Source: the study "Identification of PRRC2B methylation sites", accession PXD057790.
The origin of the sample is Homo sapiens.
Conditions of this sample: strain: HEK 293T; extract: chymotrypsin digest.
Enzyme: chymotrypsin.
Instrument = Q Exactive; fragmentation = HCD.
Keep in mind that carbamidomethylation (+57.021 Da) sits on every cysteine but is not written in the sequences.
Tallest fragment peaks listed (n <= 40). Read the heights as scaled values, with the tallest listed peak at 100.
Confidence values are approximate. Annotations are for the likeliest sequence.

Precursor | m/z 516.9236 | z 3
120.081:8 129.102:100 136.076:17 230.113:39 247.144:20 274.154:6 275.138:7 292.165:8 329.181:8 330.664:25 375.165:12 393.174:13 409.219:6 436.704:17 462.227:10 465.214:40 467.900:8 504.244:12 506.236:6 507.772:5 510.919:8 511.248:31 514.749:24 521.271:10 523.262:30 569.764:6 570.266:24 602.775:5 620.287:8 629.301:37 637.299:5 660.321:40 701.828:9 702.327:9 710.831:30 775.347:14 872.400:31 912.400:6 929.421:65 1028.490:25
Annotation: 409.219 [y3 +RSF] | 523.262 [y4 +N] | 660.321 [y5 +H] | 330.664 [y5²⁺] | 775.347 [y6 +D] | 872.400 [y7 +P] | 436.704 [y7²⁺] | 929.421 [y8 +G] | 465.214 [y8²⁺] | 1028.490 [y9 +V] | 514.749 [y9²⁺] | 629.301 [y11²⁺ +TQ] | 710.831 [y12²⁺ +Y] | 292.165 [b2 +KY] | 521.271 [b4 +TQ] | 506.236 [y4-NH3] | 912.400 [y8-NH3] | 570.266 [y10-NH3²⁺] | 701.828 [y12-H2O²⁺] | 274.154 [b2-H2O] | 275.138 [b2-NH3] | 504.244 [b4-NH3] | 510.919 [p-H2O³⁺] | 511.248 [p-NH3³⁺] | 230.113 [int. TQ] | 329.181 [int. TQV] | 375.165 [int. YTQ-H2O] | 393.174 [int. YTQ] | 620.287 [int. PDHNR] | 120.081 [imm. F] | 136.076 [imm. Y] | 702.327 [y12-H2O²⁺ iso1]
Leading candidate: KYTQVGPDHNRSF
Confidence in the match: near certain
Modifications: none | Calculated mass: 1547.7481 Da | Mass error: +0.6 ppm | Bond coverage: 9 of 12 | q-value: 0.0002 | Protein match: ATP-dependent RNA helicase A (DHX9, Q08211) | Residues: 199-211 | Species: Homo sapiens | Observed mass: 1547.749 Da